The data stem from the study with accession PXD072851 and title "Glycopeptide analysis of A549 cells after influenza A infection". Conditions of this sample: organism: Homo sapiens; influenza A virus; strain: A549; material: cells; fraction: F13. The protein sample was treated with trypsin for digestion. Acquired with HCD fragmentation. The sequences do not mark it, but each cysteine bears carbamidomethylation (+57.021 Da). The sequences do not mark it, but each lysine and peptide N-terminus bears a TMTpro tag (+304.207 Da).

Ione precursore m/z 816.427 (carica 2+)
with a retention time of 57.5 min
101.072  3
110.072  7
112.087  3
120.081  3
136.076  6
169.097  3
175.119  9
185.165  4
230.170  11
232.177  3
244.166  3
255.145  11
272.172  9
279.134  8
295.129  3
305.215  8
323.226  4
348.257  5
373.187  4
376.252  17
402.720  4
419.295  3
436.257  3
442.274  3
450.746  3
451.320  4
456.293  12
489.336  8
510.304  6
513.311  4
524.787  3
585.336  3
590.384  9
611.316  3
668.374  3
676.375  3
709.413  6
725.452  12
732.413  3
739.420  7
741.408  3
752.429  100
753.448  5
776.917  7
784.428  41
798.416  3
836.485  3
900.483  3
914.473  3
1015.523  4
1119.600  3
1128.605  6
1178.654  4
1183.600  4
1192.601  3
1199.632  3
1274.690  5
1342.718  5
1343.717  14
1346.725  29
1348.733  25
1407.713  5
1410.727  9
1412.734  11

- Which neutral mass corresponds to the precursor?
  1630.839 Da, the result of (m/z minus 1.00728) times 2.

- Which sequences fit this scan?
  1. ALTYM[Oxidation]M[Oxidation]EALPR | very strong, 99%

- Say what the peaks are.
  imm. R-NH3 112.087, imm. Y 136.076, y1 175.119, y2-NH3 255.145, y2 272.172, intact tag 305.215, a1 348.257, b1 376.252, y4 456.293, b2 489.336, y5 585.336, b3 590.384, y6-CH4SO 668.374, a4 725.452, b4 753.448, prec-CH4SO++ 784.428, b5-CH4SO 836.485, b5 900.483, b8-CH4SO 1183.600, y10-CH4SO 1192.601

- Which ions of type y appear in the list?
  y1, y2, y4 and y5.

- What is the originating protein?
  E3 ubiquitin-protein ligase TRIP12 (TRIP12, Q14669, Homo sapiens), residues 504 to 514.

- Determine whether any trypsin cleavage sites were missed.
  Zero missed sites.

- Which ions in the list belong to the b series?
  b1, b2, b3, b4 and b5.